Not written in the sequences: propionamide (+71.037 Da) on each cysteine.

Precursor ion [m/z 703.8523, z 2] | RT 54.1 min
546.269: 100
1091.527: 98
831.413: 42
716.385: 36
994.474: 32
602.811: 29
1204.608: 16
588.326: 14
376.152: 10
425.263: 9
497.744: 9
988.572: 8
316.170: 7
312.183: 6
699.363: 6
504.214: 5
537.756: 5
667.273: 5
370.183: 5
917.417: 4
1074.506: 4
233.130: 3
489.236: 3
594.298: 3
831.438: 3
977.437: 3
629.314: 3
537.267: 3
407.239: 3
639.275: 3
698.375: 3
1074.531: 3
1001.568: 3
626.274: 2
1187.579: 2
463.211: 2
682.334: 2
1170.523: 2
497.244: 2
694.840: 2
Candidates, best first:
- AMLPYDQYLHR, 99%
Modifications: none; Chemical formula: C64H95N17O17S; Precursor error: +6.2 ppm; Intensity explained: 89%; Bond coverage: 8 of 10; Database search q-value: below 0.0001; Protein match: Glucose-6-phosphate isomerase (GPI, P06744); Location: 337-347; Precursor neutral mass: 1405.690 Da; Order not shown by the fragments: A1-M2, H10-R11
Identified fragments:
- 546.269: y8^2+
- 1091.527: y8
- 831.413: y6
- 716.385: y5
- 994.474: y7
- 602.811: y9^2+
- 1204.608: y9
- 588.326: y4
- 376.152: int(PYD)
- 425.263: y3
- 497.744: y7^2+
- 316.170: b3
- 312.183: y2
- 699.363: y5-NH3
- 504.214: int(PYDQ)
- 537.756: y8-NH3^2+
- 667.273: int(PYDQY)
- 1074.506: y8-NH3
- 489.236: int(LPYD)
- 594.298: y9-NH3^2+
- 537.267: y8-H2O^2+
- 1187.579: y9-NH3
- 694.840: p-H2O^2+

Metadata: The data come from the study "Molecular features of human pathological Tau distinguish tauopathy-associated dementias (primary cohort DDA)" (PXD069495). The analysed material came from Homo sapiens. Experimental condition: material: cerebral cortex; clinical group: chronic traumatic encephalopathy; extract: sarkosyl-insoluble fraction. Cleaved with trypsin. Source instrument: timsTOF Pro.